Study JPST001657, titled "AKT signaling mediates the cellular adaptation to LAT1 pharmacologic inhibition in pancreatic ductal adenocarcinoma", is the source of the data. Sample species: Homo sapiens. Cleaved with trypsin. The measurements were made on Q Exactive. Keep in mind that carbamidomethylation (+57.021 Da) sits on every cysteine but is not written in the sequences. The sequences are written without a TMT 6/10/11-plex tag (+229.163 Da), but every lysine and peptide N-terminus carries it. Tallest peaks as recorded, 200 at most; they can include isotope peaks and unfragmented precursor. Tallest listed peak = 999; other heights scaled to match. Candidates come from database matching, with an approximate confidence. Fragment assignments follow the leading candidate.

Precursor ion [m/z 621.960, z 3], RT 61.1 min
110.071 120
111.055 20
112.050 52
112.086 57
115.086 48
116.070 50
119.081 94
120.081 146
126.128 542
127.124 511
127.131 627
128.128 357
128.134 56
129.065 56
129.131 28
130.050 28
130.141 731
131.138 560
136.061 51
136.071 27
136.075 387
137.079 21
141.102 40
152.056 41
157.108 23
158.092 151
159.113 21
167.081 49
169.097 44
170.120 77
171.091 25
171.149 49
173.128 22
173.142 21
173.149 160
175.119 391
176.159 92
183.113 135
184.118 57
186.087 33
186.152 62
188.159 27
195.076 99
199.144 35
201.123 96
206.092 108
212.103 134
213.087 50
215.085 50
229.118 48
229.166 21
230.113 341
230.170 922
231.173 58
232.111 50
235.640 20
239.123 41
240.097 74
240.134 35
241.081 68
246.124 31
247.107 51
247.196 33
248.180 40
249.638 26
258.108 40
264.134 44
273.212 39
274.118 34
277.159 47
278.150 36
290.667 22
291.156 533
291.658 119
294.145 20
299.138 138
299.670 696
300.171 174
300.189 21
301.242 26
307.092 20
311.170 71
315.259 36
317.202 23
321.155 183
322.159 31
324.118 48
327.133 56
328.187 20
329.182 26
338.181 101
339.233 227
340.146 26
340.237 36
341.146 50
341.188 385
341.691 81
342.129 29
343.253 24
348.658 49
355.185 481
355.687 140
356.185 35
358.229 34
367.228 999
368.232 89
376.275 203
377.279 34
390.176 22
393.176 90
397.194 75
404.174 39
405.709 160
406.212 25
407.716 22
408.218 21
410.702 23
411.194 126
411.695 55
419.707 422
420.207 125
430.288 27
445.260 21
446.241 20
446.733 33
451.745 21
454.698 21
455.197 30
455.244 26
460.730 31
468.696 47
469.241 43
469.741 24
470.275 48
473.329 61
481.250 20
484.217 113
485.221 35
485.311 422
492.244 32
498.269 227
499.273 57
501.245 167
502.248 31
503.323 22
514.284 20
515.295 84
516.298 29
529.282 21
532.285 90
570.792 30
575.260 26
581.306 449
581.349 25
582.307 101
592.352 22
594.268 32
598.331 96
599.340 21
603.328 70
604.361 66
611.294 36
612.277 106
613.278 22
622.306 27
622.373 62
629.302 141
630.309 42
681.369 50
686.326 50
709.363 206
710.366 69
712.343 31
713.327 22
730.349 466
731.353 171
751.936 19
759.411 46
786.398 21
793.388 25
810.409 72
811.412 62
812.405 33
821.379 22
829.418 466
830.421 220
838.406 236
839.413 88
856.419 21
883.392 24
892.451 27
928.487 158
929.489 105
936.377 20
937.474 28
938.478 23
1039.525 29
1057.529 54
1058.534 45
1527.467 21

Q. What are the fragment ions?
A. y1 (175.119) | y2 (338.181) | y3 (501.245) | y4 (629.302) | y5 (730.349) | y6 (829.418) | y7 (928.487) | y8 (1057.529) | b1 (367.228) | b2 (498.269) | b2^2 (249.638) | b3^2 (340.146) | b4^2 (404.174) | b5 (936.377) | b5^2 (468.696) | y1-H2O (157.108) | y1-NH3 (158.092) | y2-NH3 (321.155) | y3-NH3 (484.217) | y4-H2O (611.294) | y4-NH3 (612.277) | y5-H2O (712.343) | y5-NH3 (713.327) | y8-H2O (1039.525) | b3-H3PO4 (581.306) | b3-H3PO4^2 (291.156) | b4-H3PO4 (709.363) | b4-H3PO4^2 (355.185) | b5-H3PO4 (838.406) | b5-H3PO4^2 (419.707) | b6-H3PO4 (937.474) | b6-H3PO4^2 (469.241) | a1 (339.233) | a2 (470.275) | int(VV-CO) (171.149) | int(VT-CO) (173.128) | int(VT-H2O) (183.113) | int(VV) (199.144) | int(VT) (201.123) | int(TQ-H2O) (212.103) | int(EV) (229.118) | int(TQ) (230.113) | int(QE-H2O) (240.097) | int(QE) (258.108) | int(YY-CO) (299.138) | int(VVT) (300.189) | int(VTQ-H2O) (311.170) | int(YY) (327.133) | int(EVV) (328.187) | int(VTQ) (329.182) | int(TQY) (393.176) | int(VTQY) (492.244) | immonium H (110.071) | immonium R-NH3 (112.086) | immonium Y (136.075) | cleaved tag (230.170) | tag reporter (126.128) | tag reporter (127.124) | tag reporter (127.131) | tag reporter (128.128) | tag reporter (128.134) | tag reporter (129.131) | tag reporter (130.141) | tag reporter (131.138) | immonium Y M+1 (137.079) | cleaved tag M+1 (231.173) | b3-H3PO4^2 M+1 (291.658) | y2-NH3 M+1 (322.159) | a1 M+1 (340.237) | b4-H3PO4^2 M+1 (355.687) | b4-H3PO4^2 M+2 (356.185) | b1 M+1 (368.232) | b5-H3PO4^2 M+1 (420.207) | b6-H3PO4^2 M+1 (469.741) | y3-NH3 M+1 (485.221) | b2 M+1 (499.273) | y3 M+1 (502.248) | b3-H3PO4 M+1 (582.307) | y4-NH3 M+1 (613.278) | y4 M+1 (630.309) | b4-H3PO4 M+1 (710.366) | y5 M+1 (731.353) | y6 M+1 (830.421) | b5-H3PO4 M+1 (839.413) | y7 M+1 (929.489) | b6-H3PO4 M+1 (938.478) | y8 M+1 (1058.534)

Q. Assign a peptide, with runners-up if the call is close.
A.
  HMT[+79.9663]QEVVTQYYR 0.99